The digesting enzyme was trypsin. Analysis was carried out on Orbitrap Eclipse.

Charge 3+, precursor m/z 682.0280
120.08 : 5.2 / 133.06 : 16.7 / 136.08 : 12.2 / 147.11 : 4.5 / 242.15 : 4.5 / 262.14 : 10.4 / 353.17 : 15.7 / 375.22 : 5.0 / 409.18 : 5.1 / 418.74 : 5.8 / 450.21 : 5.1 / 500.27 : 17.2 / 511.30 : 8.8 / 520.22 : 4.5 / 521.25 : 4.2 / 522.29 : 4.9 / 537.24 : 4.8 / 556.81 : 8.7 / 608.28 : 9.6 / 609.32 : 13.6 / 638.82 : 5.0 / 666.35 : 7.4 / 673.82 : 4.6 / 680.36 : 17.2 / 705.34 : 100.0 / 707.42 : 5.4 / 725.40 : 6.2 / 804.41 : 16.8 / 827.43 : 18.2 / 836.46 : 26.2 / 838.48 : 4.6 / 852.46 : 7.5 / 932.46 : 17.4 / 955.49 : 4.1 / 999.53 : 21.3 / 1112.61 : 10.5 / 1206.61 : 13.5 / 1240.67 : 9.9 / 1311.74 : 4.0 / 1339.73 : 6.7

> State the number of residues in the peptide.
Peptide length = 19 residues.

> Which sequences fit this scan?
SRPGLPVEYLQVPSASMGR
Est. probability: 99%

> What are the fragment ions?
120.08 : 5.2 ? / 133.06 : 16.7 ? / 136.08 : 12.2 imm Y / 147.11 : 4.5 ? / 242.15 : 4.5 internal LQ / 262.14 : 10.4 ? / 353.17 : 15.7 y7++ / 375.22 : 5.0 ? / 409.18 : 5.1 ? / 418.74 : 5.8 b8++ / 450.21 : 5.1 y4 / 500.27 : 17.2 b9++ / 511.30 : 8.8 b5 / 520.22 : 4.5 ? / 521.25 : 4.2 y5 / 522.29 : 4.9 ? / 537.24 : 4.8 ? / 556.81 : 8.7 b10++ / 608.28 : 9.6 y6 / 609.32 : 13.6 ? / 638.82 : 5.0 ? / 666.35 : 7.4 ? / 673.82 : 4.6 ? / 680.36 : 17.2 ? / 705.34 : 100.0 y7 / 707.42 : 5.4 b7 / 725.40 : 6.2 ? / 804.41 : 16.8 y8 / 827.43 : 18.2 ? / 836.46 : 26.2 b8 / 838.48 : 4.6 ? / 852.46 : 7.5 ? / 932.46 : 17.4 y9 / 955.49 : 4.1 ? / 999.53 : 21.3 b9 / 1112.61 : 10.5 b10 / 1206.61 : 13.5 ? / 1240.67 : 9.9 b11 / 1311.74 : 4.0 a12 / 1339.73 : 6.7 b12